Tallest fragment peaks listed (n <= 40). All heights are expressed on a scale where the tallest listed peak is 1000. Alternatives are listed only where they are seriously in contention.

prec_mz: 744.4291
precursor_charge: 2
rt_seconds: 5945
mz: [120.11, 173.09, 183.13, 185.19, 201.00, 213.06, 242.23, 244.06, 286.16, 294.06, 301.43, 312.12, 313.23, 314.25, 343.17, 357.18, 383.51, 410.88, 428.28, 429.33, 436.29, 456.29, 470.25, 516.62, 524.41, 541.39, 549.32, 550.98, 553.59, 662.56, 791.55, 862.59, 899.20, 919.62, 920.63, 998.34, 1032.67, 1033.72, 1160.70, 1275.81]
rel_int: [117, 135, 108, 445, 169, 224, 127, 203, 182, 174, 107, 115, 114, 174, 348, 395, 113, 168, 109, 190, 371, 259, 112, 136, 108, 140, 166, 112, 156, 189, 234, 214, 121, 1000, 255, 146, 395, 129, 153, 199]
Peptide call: VLDGALGAELIAAFK
Reliability: confident, 99%
Formula: C69H114N16O20
Intensity explained: 60%
Cleavages seen: 9 of 14
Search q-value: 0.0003
Observed mass: 1486.844 Da
Annotation: y4 (436.29), y5 (549.32), y6 (662.56), y7 (791.55), y8 (862.59), y9 (919.62), y10 (1032.67), y12 (1160.70), y13 (1275.81), b2 (213.06), b5 (456.29), a2 (185.19), a4 (357.18), a5 (428.28), a6 (541.39), imm(F) (120.11), y9 M+1 (920.63), y10 M+1 (1033.72)

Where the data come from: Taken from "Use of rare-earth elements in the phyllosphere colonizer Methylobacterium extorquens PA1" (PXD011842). This one is from Methylorubrum extorquens PA1. Cleavage enzyme: trypsin. Mass spectrometer Orbitrap Fusion, fragmentation HCD. Fragments were measured at unit resolution, so match them within 0.5 m/z.